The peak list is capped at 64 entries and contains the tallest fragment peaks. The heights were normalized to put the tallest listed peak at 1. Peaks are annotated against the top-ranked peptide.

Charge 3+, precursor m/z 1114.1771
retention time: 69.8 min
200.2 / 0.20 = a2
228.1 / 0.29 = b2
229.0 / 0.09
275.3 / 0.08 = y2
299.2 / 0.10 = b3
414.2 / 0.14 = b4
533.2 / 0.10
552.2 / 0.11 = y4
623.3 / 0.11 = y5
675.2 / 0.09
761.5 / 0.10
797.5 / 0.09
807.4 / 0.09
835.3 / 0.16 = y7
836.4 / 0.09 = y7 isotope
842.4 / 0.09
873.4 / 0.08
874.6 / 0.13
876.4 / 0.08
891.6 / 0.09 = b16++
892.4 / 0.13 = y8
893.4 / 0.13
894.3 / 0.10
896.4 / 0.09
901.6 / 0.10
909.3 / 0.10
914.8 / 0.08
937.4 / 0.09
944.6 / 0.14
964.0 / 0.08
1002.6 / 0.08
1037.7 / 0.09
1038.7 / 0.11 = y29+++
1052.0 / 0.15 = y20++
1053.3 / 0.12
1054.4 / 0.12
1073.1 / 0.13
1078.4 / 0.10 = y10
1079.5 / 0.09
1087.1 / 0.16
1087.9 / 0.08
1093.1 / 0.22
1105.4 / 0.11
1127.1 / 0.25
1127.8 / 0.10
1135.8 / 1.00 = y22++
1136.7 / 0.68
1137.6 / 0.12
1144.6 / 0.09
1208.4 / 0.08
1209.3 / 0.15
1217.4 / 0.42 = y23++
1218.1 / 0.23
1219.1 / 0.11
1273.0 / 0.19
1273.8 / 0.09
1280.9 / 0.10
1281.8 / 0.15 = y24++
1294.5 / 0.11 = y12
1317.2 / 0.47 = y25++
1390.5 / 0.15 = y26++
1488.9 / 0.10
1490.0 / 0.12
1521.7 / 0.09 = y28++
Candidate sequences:
#1 NLADFM(+15.99)AQYPATN(+0.98)VEVAGHTDSVGPDAYNQK (75%)
#2 NLADFM(+15.99)AQ(+0.98)YPATNVEVAGHTDSVGPDAYNQK (15%)
The peaks do not settle the modification site.
Measured neutral mass: 3339.509 Da

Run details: The protease used was trypsin. Fragmentation: HCD; instrument: Orbitrap Fusion. Fragment tolerance: 0.5 m/z.